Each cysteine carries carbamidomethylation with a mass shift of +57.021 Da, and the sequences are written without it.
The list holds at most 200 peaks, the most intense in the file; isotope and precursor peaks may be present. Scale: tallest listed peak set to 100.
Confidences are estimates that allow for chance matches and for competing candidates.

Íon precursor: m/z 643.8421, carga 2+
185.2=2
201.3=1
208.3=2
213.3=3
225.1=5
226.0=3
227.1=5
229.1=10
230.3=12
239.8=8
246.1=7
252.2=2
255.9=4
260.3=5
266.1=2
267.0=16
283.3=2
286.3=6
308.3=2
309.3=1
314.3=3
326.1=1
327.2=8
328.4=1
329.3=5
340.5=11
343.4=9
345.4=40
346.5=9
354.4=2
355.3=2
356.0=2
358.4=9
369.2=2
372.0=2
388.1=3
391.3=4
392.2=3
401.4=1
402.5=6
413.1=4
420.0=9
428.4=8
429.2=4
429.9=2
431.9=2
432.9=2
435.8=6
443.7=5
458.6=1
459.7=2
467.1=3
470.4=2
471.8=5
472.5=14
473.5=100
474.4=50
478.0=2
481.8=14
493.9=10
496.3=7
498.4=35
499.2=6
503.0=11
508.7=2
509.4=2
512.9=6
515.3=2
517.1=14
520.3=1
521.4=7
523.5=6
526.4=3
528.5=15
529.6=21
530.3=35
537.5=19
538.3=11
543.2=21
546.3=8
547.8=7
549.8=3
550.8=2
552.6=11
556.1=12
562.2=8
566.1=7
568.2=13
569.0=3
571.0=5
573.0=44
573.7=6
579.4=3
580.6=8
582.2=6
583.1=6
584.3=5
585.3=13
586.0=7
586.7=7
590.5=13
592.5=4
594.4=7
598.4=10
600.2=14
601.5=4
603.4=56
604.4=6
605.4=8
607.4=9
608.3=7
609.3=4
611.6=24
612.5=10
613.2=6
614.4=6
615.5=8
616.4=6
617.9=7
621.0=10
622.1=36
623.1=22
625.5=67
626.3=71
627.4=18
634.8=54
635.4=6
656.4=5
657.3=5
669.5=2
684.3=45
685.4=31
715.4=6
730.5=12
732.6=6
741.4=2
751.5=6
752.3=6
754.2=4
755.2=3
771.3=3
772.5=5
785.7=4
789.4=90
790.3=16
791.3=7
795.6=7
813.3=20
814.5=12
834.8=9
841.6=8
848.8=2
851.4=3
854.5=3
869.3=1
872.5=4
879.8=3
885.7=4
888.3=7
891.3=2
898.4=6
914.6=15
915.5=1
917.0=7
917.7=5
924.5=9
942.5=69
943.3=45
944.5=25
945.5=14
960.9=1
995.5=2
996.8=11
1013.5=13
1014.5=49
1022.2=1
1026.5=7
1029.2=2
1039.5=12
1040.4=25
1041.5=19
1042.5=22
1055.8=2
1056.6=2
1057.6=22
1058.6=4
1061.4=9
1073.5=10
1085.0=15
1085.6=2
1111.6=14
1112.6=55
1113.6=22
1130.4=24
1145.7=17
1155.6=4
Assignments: 246.1 y2 +AR; 345.4 y3 +V; 603.4 y5 +EE; 789.4 y7 +GE; 473.5 y8²⁺ +R; 213.3 b2 +VI; 498.4 b4 +ER; 684.3 b6 +GE; 813.3 b7 +E; 942.5 b8 +E; 1112.6 b10 +VA; 537.5 b5-H2O; 924.5 b8-H2O; 185.2 a2; 314.3 a3; 470.4 a4; 634.8 precursor-H2O²⁺; 604.4 y5+i; 790.3 y7+i; 814.5 b7+i; 943.3 b8+i; 1113.6 b10+i
Peptide call: VIERGEEEVAR (near certain, 99%)
Formula: C53H91N17O20
Theoretical neutral mass: 1285.6626 Da
Precursor error: +5.5 ppm
Protein: Mitochondrial import inner membrane translocase subunit TIM50 (Tb09.160.4460, Q38EW0)
Protein positions: 233-243
Observed mass: 1285.670 Da

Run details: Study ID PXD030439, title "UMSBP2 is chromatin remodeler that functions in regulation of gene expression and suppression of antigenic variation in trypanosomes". Organism: Trypanosoma brucei. The study examines whether the Trypanosoma brucei zinc-finger protein UMSBP2 acts as a chromatin remodeler. Proteins binding UMSBP2 were captured from cell lysate on an affinity column carrying UMSBP2, eluted with high salt, separated by SDS-PAGE, and gel bands were identified by LC-MS/MS. Recorded for this sample: material: cell lysate; treatment: affinity pull-down with TbUMSBP2 bait; extract: high-salt eluate, SDS-PAGE gel band, tryptic digest. The digest was prepared with trypsin. MS/MS on LTQ Orbitrap, fragmentation by CID. Fragment m/z values are accurate only to about 0.5.